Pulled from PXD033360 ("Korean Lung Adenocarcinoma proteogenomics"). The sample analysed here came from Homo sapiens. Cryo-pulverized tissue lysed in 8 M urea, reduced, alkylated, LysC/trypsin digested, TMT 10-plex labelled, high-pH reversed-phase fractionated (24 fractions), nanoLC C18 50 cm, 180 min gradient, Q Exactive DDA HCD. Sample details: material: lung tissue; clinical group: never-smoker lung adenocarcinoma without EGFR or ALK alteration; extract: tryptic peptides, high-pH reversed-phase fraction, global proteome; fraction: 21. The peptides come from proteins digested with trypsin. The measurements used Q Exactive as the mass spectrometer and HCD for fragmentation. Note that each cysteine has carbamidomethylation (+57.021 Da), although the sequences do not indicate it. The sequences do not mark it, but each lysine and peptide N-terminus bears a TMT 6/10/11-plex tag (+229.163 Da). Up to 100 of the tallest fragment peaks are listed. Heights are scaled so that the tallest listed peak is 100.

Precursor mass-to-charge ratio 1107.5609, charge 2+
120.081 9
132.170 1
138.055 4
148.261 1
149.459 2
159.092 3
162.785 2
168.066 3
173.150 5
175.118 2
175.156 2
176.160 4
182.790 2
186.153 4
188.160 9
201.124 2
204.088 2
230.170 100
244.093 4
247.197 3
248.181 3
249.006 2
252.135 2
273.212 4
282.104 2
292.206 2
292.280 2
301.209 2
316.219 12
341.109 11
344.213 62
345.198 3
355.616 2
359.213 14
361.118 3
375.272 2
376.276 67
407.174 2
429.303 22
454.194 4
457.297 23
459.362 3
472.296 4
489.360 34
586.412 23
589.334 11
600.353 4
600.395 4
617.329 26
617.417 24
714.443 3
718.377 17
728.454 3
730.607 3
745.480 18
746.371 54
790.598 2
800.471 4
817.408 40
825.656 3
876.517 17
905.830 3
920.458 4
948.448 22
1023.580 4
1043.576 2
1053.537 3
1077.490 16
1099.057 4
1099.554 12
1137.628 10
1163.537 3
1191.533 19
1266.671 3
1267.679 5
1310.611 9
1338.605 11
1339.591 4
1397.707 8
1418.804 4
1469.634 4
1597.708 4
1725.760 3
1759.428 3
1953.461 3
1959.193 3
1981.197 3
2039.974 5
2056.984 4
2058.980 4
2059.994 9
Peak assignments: y1 +K = 376.276; y2 +L = 489.360; y3 +Q = 617.417; y4 +Q = 745.480; y5 +M = 876.517; y6 +F = 1023.580; y7 +N = 1137.628; y8 +E = 1266.671; y9 +M = 1397.707; b1 +N = 344.213; b2 +L = 457.297; b3 +C = 617.329; b4 +E = 746.371; b5 +A = 817.408; b6 +M = 948.448; b7 +E = 1077.490; b8 +N = 1191.533; b9 +F = 1338.605; b10 +M = 1469.634; b11 +Q = 1597.708; b12 +Q = 1725.760; y3-17 = 600.395; y4-17 = 728.454; a1 = 316.219; a2 = 429.303; a3 = 589.334; a4 = 718.377; a6 = 920.458; a8 = 1163.537; a9 = 1310.611; int(EN) = 244.093; int(CEA) = 361.118; int(FMQ) = 407.174; imm(F) = 120.081; intact tag = 230.170; y8 M+1 = 1267.679
Match: NLCEAMENFMQQLK (prob. 0.99)
PTMs: only the fixed ones
Monoisotopic mass: 2213.1049 Da
Mass error: +1.1 ppm
Bonds covered: 13 of 13
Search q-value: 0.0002
Protein match: C4b-binding protein beta chain (C4BPB, P20851)
Residues: 214-227
Organism: Homo sapiens
Precursor neutral mass: 2213.107 Da